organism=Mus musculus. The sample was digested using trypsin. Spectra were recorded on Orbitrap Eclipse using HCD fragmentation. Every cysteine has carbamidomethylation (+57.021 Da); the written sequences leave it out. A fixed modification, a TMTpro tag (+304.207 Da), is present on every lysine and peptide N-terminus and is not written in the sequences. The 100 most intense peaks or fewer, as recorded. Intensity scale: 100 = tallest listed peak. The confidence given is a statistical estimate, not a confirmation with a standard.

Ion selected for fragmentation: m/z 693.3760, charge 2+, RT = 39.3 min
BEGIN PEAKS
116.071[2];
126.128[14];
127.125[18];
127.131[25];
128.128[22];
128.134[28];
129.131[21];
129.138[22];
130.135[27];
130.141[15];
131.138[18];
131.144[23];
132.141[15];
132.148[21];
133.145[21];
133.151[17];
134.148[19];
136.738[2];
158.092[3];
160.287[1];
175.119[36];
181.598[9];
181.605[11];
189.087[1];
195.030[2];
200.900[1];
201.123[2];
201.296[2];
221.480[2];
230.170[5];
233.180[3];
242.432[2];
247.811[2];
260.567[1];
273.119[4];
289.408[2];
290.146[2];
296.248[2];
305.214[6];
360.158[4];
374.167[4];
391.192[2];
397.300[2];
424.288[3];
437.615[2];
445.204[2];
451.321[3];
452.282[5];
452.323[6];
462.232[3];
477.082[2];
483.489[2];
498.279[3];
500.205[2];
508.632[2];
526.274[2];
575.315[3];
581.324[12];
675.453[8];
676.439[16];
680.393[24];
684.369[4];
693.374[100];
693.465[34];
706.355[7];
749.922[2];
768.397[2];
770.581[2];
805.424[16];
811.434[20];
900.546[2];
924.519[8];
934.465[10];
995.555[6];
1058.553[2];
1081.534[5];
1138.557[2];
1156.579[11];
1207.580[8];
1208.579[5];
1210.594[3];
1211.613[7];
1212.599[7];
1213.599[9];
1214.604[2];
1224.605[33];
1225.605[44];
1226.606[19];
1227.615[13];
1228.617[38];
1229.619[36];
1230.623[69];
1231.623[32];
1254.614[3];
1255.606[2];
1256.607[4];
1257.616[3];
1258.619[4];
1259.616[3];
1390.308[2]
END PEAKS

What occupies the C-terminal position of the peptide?
R (arginine).

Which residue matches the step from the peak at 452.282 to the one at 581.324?
Difference 129.042, in line with glutamate (E) (residue mass 129.043).

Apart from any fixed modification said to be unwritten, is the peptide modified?
None to report.

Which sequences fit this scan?
FEVMLATDR
Confidence in the match: 99%
Close rivals: nothing close

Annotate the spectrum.
126.128 (tag reporter), 127.125 (tag reporter), 127.131 (tag reporter), 128.128 (tag reporter), 128.134 (tag reporter), 129.131 (tag reporter), 129.138 (tag reporter), 130.135 (tag reporter), 130.141 (tag reporter), 131.138 (tag reporter), 131.144 (tag reporter), 132.141 (tag reporter), 132.148 (tag reporter), 133.145 (tag reporter), 133.151 (tag reporter), 134.148 (tag reporter), 158.092 (y1-NH3), 175.119 (y1), 273.119 (y2-NH3), 290.146 (y2), 305.214 (intact tag), 360.158 (internal EVM), 374.167 (y3-NH3), 391.192 (y3), 424.288 (a1), 445.204 (y4-NH3), 452.282 (b1), 462.232 (y4), 575.315 (y5), 581.324 (b2), 680.393 (b3), 684.369 (prec-H2O++), 693.374 (prec++), 706.355 (y6), 805.424 (y7), 811.434 (b4), 924.519 (b5), 934.465 (y8), 995.555 (b6)